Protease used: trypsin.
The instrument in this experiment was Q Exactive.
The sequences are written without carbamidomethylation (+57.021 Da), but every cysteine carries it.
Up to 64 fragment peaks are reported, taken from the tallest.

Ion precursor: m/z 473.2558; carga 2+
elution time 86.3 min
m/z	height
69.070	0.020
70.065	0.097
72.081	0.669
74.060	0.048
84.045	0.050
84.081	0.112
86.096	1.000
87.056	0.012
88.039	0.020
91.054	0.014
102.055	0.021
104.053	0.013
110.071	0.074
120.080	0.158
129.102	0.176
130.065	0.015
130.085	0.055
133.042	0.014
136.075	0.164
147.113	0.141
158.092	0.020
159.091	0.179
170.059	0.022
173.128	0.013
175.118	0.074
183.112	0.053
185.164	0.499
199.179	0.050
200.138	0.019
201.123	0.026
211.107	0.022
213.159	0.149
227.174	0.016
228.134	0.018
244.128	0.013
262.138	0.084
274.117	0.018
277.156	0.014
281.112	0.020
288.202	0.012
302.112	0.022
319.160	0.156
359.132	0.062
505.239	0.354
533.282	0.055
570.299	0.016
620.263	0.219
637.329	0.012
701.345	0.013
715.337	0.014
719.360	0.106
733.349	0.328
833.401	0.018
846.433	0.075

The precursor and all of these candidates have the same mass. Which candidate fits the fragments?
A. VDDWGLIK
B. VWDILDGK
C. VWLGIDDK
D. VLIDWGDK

Option D, VLIDWGDK. The b and y ion matches total 2 for A, 3 for B, 3 for C and 8 for D.

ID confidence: very strong
Peak identities: [(86.096, "imm L/I"), (72.081, "imm V"), (185.164, "a2"), (505.239, "y4"), (733.349, "y6"), (620.263, "y5"), (159.091, "imm W"), (129.102, "y1-H2O"), (319.160, "y3"), (213.159, "b2"), (147.113, "y1"), (84.081, "imm K-NH3"), (262.138, "y2"), (846.433, "y7"), (359.132, "DWG internal"), (130.085, "y1-NH3"), (199.179, "LI-CO internal"), (302.112, "DW internal"), (88.039, "imm D"), (274.117, "DW-CO internal"), (227.174, "LI internal"), (715.337, "y6-H2O"), (244.128, "y2-H2O")]